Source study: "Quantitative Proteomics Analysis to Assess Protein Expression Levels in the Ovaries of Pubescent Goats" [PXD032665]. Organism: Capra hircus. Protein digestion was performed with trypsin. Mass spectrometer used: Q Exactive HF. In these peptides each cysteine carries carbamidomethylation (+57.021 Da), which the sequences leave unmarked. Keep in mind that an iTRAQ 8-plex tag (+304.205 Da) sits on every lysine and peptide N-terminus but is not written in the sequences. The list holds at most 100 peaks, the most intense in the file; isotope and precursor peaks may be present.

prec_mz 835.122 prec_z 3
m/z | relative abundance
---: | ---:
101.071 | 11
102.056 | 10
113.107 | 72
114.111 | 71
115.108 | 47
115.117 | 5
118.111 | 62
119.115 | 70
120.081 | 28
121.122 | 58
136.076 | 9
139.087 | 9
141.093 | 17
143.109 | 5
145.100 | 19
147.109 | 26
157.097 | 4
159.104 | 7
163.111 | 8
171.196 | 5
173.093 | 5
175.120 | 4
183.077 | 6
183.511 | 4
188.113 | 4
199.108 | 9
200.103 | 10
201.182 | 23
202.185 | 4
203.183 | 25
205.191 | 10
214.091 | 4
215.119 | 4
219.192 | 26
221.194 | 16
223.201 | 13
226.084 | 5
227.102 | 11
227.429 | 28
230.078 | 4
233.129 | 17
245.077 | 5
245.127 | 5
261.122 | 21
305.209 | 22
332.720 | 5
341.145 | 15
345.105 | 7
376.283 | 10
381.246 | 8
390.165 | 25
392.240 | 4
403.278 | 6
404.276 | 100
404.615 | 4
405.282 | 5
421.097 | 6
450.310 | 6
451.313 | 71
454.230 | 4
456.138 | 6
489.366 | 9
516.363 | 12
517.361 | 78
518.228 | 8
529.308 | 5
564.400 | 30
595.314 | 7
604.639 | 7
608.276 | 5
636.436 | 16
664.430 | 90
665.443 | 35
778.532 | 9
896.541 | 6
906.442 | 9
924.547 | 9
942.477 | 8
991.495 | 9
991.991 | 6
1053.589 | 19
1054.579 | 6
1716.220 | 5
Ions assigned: y1 451.31; y2 564.40; y3 665.44; y4 778.53; b1 404.28; b2 517.36; b3 664.43; b5 924.55; b6 1053.59; a1 376.28; a2 489.37; a3 636.44; int AQ 200.10; int ND 230.08; int PY-CO 233.13; int DE 245.08; int FP 245.13; int PY 261.12; int NDD 345.11; int PYE 390.17; Q immonium 101.07; E immonium 102.06; Y immonium 136.08; whole tag 305.21; reporter 113.11; reporter 114.11; reporter 115.11; reporter 115.12; reporter 118.11; reporter 119.12; reporter 121.12; b1 isotope 405.28
Putative peptide: VIFPYEAQNDDELTIK
Match confidence: 99%
Chemical formula: C100[13C]14H179N25[15N]2O35; Monoisotopic mass: 2502.3467 Da; Intensity explained: 68%; Bond coverage: 9 of 15; Species: Capra hircus; Stretches of unproven order: P4-Y5, A7-E12